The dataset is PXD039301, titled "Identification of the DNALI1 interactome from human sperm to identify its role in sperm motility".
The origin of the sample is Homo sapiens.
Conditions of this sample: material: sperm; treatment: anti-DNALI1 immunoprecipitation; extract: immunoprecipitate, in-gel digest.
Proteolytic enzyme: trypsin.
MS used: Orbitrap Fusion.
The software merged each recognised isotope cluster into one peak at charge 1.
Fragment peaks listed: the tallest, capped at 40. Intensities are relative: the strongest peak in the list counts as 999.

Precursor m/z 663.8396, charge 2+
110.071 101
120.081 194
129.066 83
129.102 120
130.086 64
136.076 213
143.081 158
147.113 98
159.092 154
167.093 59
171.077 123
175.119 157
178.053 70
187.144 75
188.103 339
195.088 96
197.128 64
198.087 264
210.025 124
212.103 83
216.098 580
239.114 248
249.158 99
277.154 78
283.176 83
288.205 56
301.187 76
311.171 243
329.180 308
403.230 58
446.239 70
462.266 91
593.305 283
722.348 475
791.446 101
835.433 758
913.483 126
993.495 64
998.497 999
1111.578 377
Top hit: NTLYLQ(+0.98)MSSLR (prob. 99%)
Modifications: deamidation on Q6
Molecular formula: C57H95N15O19S
Cleavages seen: 8 of 10
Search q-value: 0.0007
Protein: Immunoglobulin heavy variable 3-64D (IGHV3-64D, A0A0J9YX35)
Residues: 96-106
Observed mass: 1325.665 Da
Order not shown by the fragments: N1-T2
Peaks accounted for:
ion	m/z
y8	998.497
y7	835.433
b2	216.098
y6	722.348
y9	1111.578
a2	188.103
b3	329.180
y5	593.305
b2-H2O	198.087
b3-H2O	311.171
imm(Y)	136.076
y1	175.119
internal LY-CO	249.158
y4	462.266
internal LY	277.154
a3	301.187
y2	288.205